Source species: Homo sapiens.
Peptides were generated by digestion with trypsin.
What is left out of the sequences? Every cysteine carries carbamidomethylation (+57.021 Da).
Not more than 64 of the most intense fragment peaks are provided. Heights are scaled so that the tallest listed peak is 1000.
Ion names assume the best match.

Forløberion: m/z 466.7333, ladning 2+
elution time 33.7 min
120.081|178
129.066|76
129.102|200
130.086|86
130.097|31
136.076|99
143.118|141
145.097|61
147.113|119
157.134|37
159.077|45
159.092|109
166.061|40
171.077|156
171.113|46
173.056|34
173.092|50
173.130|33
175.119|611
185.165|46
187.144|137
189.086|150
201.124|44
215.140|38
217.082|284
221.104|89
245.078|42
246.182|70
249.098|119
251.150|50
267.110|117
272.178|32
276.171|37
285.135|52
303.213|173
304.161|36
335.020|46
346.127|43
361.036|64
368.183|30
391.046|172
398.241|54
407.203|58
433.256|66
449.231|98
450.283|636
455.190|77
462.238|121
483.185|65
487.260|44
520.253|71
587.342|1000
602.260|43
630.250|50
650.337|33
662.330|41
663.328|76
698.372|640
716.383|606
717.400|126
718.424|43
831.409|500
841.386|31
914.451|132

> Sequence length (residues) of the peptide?
It has 7 residues.

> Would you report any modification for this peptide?
Nope.

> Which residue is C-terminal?
Arginine, written R.

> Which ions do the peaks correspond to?
Imm-F = 120.081 | y1 = 175.119 | a2 = 189.086 | b2 = 217.082 | int(DE) = 245.078 | int(EH-H2O) = 249.098 | int(EH) = 267.110 | int(FK) = 276.171 | int(HF) = 285.135 | y2 = 303.213 | b3 = 346.127 | y6-H2O^2 = 407.203 | y3-NH3 = 433.256 | y3 = 450.283 | a4 = 455.190 | b4 = 483.185 | y4 = 587.342 | a5 = 602.260 | b5 = 630.250 | y5-H2O = 698.372 | y5 = 716.383 | y6 = 831.409

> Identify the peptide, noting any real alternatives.
TDEHFKR (99%)

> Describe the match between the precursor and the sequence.
The computed m/z is 466.7329; the error is therefore +0.9 ppm.

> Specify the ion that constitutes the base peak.
m/z 587.342 is labelled y4, which refers to the last 4 residues (HFKR), charge 1+.

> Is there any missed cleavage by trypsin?
1 skipped, after K6.